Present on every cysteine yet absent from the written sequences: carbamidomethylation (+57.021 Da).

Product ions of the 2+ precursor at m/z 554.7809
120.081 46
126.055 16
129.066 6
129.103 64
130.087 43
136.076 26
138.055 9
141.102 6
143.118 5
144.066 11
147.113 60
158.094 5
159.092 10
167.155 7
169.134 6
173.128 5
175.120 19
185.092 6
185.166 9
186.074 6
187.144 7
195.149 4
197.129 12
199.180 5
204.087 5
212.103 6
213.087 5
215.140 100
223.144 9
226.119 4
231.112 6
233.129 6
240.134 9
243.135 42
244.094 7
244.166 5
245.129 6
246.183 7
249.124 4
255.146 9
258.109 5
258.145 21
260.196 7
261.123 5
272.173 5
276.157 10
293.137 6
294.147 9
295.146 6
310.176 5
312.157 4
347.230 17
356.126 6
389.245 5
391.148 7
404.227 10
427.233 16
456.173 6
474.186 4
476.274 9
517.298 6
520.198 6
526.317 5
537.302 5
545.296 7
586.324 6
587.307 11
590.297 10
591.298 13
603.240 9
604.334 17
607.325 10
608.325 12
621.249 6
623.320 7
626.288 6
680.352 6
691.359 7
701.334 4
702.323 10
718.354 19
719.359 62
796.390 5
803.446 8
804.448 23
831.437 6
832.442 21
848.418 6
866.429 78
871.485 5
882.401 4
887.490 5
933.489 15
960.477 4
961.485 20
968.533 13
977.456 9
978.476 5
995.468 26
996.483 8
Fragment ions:
  120.081 imm F
  129.103 y1-H2O
  130.087 y1-NH3
  147.113 y1
  215.140 a2
  243.135 b2
  244.094 int(DQ)
  246.183 y2
  258.109 int(QE)
  347.230 y3
  474.186 int(DQET)
  476.274 y4
  586.324 y5-H2O
  587.307 y5-NH3
  604.334 y5
  719.359 y6
  848.418 y7-H2O
  866.429 y7
  977.456 y8-H2O
  995.468 y8
Leading candidate: LEFDQETVK (prob. 99%)
Error: +2.2 ppm | Share of listed intensity explained: 48% | Cleavages seen: 8 of 8 | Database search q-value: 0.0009 | Protein's organism: Bombyx mori | Observed mass: 1107.547 Da

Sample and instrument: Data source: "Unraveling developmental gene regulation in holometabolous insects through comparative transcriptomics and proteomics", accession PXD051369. The analysed material came from Bombyx mori. The sample: material: whole animal; time: pupa, day 3 post-pupation; stage: pupa. Protease used: trypsin. The fragmentation method was HCD, and the measurements were made on Orbitrap Exploris 480.